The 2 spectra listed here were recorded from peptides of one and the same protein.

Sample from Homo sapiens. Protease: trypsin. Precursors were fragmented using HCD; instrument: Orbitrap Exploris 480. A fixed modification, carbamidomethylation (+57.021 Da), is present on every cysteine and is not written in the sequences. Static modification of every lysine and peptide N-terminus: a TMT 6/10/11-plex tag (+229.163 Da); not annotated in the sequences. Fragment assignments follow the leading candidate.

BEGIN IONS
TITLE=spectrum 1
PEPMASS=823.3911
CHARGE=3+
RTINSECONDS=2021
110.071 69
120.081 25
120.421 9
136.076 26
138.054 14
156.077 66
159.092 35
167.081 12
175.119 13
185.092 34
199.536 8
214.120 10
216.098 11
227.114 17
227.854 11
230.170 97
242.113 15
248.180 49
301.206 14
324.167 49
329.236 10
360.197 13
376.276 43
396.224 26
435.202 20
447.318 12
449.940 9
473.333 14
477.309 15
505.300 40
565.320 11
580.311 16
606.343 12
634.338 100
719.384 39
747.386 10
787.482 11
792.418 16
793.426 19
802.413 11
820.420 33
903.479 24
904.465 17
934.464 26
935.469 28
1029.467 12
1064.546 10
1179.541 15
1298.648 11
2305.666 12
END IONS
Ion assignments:
156.077: y1
227.114: y2
324.167: y3
565.320: y5
719.384: y7
360.197: y7++
903.479: y9
301.206: b1
505.300: b3
634.338: b4
820.420: b5
934.464: b6
435.202: y4-NH3
802.413: b5-H2O
477.309: a3
606.343: a4
167.081: internal-PS-H2O
185.092: internal-PS
242.113: internal-SPG
396.224: internal-PGLQ
580.311: internal-PSPGLQ
110.071: immonium H
120.081: immonium F
159.092: immonium W
230.170: cleaved tag
935.469: b6 isotope
Sequence: AGFEWNEDGAGTTPSPGLQPAH
Reliability: 99%
Competing matches: none close

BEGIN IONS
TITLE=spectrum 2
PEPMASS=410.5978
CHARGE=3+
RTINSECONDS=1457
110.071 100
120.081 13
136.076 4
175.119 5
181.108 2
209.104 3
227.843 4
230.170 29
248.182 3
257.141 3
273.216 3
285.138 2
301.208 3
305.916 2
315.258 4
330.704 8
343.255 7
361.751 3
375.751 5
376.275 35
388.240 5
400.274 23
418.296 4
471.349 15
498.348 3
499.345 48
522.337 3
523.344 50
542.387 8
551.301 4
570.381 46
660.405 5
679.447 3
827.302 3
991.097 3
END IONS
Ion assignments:
376.275: y1
523.344: y2
660.405: y3
330.704: y3++
343.255: b1
400.274: b2
499.345: b3
570.381: b4
315.258: a1
471.349: a3
542.387: a4
181.108: internal-AH-CO
209.104: internal-AH
110.071: immonium H
120.081: immonium F
230.170: cleaved tag
Sequence: LGVAHFK
Reliability: 99%
Competing matches: none close

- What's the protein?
  Pigment epithelium-derived factor (SERPINF1, P36955).

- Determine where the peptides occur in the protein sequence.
  LGVAHFK (208-214), AGFEWNEDGAGTTPSPGLQPAH (360-381).

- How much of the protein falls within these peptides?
  That is 29 of 418 residues, so 7%.